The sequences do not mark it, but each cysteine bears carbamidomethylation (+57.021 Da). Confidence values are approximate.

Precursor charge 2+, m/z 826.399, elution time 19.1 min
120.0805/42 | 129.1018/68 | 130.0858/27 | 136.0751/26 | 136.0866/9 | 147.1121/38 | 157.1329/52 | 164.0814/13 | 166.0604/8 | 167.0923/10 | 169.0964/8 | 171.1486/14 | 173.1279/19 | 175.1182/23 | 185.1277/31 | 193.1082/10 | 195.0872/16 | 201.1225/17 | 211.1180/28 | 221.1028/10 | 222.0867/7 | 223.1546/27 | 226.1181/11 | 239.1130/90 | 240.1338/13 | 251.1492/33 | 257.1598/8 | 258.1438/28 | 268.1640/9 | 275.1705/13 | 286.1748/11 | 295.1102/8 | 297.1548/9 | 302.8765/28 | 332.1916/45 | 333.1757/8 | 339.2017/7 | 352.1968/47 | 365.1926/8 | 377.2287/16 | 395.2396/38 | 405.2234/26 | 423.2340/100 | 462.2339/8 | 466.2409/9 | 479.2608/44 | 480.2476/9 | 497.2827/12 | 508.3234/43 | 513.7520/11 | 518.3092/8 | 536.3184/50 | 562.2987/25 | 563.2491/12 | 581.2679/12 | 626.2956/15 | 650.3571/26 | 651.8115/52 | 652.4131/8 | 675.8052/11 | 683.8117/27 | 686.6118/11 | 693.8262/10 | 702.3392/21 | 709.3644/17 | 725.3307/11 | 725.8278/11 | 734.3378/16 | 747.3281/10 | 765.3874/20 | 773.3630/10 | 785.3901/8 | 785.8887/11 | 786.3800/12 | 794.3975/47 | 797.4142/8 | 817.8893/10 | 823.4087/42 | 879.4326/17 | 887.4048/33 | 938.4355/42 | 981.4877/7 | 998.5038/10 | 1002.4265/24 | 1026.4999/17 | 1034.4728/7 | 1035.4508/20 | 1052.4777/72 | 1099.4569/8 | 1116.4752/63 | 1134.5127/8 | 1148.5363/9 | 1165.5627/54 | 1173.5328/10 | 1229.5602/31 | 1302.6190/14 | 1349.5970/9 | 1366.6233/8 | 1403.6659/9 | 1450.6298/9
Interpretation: AITHLNN[+0.9840]NFM[+15.9949]FGQK
Estimated confidence: 0.99
PTMs: deamidation on N7 and oxidation on M10
Chemical formula: C73H110N20O22S
Theoretical neutral mass: 1650.7824 Da
Matched intensity: 79%
Protein: Heterogeneous nuclear ribonucleoprotein L (Hnrnpl, Q8R081)
Position in protein: 432-445
Protein's organism: Mus musculus
Order not shown by the fragments: A1-I2
Labelled peaks:
| m/z | ion |
|---|---|
| 147.11 | y1 |
| 275.17 | y2 |
| 332.19 | y3 |
| 479.26 | y4 |
| 626.30 | y5 |
| 773.36 | y6 |
| 887.40 | y7 |
| 1002.43 | y8 |
| 1116.48 | y9 |
| 1229.56 | y10 |
| 1366.62 | y11 |
| 683.81 | y11++ |
| 734.34 | y12++ |
| 185.13 | b2 |
| 286.17 | b3 |
| 423.23 | b4 |
| 536.32 | b5 |
| 650.36 | b6 |
| 765.39 | b7 |
| 879.43 | b8 |
| 1026.50 | b9 |
| 513.75 | b9++ |
| 1173.53 | b10 |
| 129.10 | y1-H2O |
| 130.09 | y1-NH3 |
| 257.16 | y2-H2O |
| 258.14 | y2-NH3 |
| 462.23 | y4-NH3 |
| 562.30 | y5-CH4SO |
| 709.36 | y6-CH4SO |
| 823.41 | y7-CH4SO |
| 938.44 | y8-CH4SO |
| 1052.48 | y9-CH4SO |
| 1099.46 | y9-NH3 |
| 1165.56 | y10-CH4SO |
| 1302.62 | y11-CH4SO |
| 1349.60 | y11-NH3 |
| 651.81 | y11-CH4SO++ |
| 1403.67 | y12-CH4SO |
| 1450.63 | y12-NH3 |
| 702.34 | y12-CH4SO++ |
| 725.33 | y12-H2O++ |
| 725.83 | y12-NH3++ |
| 268.16 | b3-H2O |
| 405.22 | b4-H2O |
| 518.31 | b5-H2O |
| 157.13 | a2 |
| 395.24 | a4 |
| 508.32 | a5 |
| 998.50 | a9 |
| 794.40 | precursor-CH4SO++ |
| 817.89 | precursor-NH3++ |
| 211.12 | int(TH-CO) |
| 221.10 | int(TH-H2O) |
| 223.15 | int(HL-CO) |
| 239.11 | int(TH) |
| 251.15 | int(HL) |
| 295.11 | int(FM[+15.9949]) |
| 352.20 | int(ITH) |
| 365.19 | int(HLN) |
| 466.24 | int(THLN) |
| 120.08 | F immonium |

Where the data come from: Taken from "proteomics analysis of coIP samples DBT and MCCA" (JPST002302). Sample organism: Mus musculus. Sample details: genotype: wild type; treatment: anti-MCCA antibody pull-down. Digestion of the proteins employed trypsin. Note that the data were acquired on Q Exactive with HCD fragmentation.